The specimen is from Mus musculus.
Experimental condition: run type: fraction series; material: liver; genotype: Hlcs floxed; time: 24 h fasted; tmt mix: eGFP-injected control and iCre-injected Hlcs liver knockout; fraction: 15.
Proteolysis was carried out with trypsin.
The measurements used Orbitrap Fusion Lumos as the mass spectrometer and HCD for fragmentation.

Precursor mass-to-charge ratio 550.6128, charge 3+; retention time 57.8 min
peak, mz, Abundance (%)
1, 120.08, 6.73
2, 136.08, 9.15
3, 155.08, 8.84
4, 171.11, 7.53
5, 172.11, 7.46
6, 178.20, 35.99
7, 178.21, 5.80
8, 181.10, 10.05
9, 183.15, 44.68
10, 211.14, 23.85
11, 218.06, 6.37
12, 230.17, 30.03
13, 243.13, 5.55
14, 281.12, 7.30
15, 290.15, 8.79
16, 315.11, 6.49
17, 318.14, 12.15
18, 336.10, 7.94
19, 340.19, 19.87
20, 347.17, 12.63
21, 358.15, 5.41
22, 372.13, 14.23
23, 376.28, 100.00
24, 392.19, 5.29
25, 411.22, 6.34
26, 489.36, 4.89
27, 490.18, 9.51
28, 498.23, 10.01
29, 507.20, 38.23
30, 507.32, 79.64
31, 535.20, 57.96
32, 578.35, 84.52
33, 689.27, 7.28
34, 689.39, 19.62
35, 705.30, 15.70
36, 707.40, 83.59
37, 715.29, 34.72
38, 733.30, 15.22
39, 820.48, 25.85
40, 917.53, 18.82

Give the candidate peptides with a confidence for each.
  C[Carbamidomethyl]GPGYPTPLEAMK[TMT6plex] | almost certain

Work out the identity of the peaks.
136.08	immonium Y
155.08	int(GP)
183.15	int(PL-28)
211.14	int(PL)
218.06	b2
230.17	whole tag
243.13	int(LE)
315.11	b3
318.14	int(PGY)
340.19	int(PLE)
372.13	b4
376.28	y1
411.22	int(PLEA)
507.20	a5
507.32	y2
535.20	b5
578.35	y3
689.39	y4-18
705.30	a7
707.40	y4
715.29	b7-18
733.30	b7
820.48	y5
917.53	y6

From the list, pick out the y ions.
y1, y2, y3, y4, y5 and y6.

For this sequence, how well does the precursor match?
With a calculated m/z of 550.6125, the error comes to +0.6 ppm.

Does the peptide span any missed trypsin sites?
None.

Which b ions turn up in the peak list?
b2, b3, b4, b5 and b7.